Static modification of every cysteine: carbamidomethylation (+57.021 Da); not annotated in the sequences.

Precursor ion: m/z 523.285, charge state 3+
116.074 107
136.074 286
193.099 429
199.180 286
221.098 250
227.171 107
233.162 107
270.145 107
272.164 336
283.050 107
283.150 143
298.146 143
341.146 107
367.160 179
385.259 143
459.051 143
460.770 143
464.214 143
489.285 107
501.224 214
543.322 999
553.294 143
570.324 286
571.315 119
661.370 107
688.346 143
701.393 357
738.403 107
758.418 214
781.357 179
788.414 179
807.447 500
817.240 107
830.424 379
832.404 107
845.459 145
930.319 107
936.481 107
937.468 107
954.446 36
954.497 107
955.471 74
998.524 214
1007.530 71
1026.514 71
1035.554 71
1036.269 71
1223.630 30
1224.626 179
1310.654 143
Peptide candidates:
  IIGATNPAESAPGTIR: 0.90
Modifications: none; Calculated mass: 1566.8366 Da; Cleavages seen: 5 of 15; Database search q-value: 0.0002; Neutral mass: 1566.833 Da; Order not fixed by the main ion series: I1-N6, P7-A8, P12-R16
What each peak is: 199.180 a2; 272.164 y5 2+; 543.322 y5; 553.294 b6-NH3; 570.324 b6; 701.393 y7; 738.403 b8; 830.424 y8; 936.481 b10-H2O; 937.468 b10-NH3; 954.497 b10; 998.524 y10; 1007.530 b11-H2O

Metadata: The analysed material came from Actinidia chinensis. Recorded for this sample: material: extracellular vesicles from pollen; treatment: germinated pollen; medium: germination medium (10% sucrose, boric acid, calcium nitrate). The proteins had been digested by trypsin. Spectra from TripleTOF 6600.